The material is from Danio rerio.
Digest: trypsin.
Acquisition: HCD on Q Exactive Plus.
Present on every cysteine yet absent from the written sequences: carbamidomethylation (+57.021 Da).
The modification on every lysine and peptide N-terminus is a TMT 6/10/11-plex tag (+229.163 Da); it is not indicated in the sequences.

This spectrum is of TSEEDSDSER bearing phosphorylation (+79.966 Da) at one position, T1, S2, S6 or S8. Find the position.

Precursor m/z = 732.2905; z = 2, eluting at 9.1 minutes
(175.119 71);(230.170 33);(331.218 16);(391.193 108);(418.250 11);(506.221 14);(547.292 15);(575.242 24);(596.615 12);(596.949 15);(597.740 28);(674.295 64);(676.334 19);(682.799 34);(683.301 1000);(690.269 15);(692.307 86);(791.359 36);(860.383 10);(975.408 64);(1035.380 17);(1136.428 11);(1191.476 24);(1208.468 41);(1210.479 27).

S6 fits y3 at 391.193 and y4 at 506.221; the alternative, S8, fails to. S6 fits b3 at 547.292, b4 at 676.334 and b5 at 791.359; the alternative, S2, fails to. Ion evidence (b1 at 331.218, b4 at 676.334 and b5 at 791.359) fits S6, not T1. The residue carrying it is S6: TSEEDS(ph)DSER.

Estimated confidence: very strong
Peak identities: y1 175.119; whole tag 230.170; b1 331.218; y3 391.193; b2 418.250; y4 506.221; b3 547.292; y5-98 575.242; b4 676.334; prec-98^2 683.301; y6-98 690.269; b5 791.359; b6-98 860.383; b7-98 975.408; y9-98 1035.380; b9-98 1191.476